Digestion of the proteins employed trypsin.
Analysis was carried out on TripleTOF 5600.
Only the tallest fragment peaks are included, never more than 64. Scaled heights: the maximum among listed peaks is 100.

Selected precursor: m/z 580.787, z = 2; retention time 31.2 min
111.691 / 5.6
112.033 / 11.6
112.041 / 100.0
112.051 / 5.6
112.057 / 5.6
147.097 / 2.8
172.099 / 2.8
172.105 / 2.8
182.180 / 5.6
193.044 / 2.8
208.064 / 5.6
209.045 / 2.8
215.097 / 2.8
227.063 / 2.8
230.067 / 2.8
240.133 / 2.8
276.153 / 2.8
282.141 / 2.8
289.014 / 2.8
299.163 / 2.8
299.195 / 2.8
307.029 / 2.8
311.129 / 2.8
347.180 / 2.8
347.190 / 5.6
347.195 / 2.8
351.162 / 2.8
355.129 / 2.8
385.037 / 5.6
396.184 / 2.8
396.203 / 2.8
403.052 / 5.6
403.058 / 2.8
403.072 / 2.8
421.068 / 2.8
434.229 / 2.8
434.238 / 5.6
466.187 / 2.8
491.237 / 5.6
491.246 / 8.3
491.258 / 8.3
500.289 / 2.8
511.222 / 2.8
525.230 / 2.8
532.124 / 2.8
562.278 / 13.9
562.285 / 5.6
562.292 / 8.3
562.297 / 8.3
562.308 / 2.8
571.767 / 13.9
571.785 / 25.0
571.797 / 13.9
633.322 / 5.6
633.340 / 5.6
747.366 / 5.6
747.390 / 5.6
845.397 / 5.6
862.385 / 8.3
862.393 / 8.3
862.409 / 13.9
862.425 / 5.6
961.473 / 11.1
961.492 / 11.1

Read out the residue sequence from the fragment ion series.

With m/z 580.787 and charge 2+, the precursor has a neutral mass of 1159.559 Da.

Take water plus a proton (19.018) as the start and read the y series from the C-terminus:
y2 276.153: +257.135 = a gap (could be A + W, or E + K, or R + T, in either order)
y3 347.190: +71.037 = A
y4 434.229: +87.039 = S
y5 491.246: +57.017 = G
y6 562.285: +71.039 = A
y7 633.322: +71.037 = A
y8 747.366: +114.044 = N
y9 862.393: +115.027 = D
y10 961.473: +99.080 = V
Delta mass, final y ion to intact peptide (MH+): 199.09 = a gap (could be A + Q, in either order)

So far the sequence reads [199.09 Da]VDNAAGSA[257.135 Da], with masses in place of the unread parts.

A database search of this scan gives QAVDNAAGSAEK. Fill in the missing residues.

The gap of 199.09 is QA, calculated 199.096.
The gap of 257.135 is EK, calculated 257.138.
The peptide's calculated mass is 1159.547 Da.

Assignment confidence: very strong, 99%
Marked peaks: 276.15 y2; 282.14 b3-NH3; 347.19 y3; 396.18 b4-H2O; 434.23 y4; 491.25 y5; 511.22 b5-NH3; 562.29 y6; 571.77 p-H2O 2+; 633.32 y7; 747.37 y8; 862.39 y9; 961.47 y10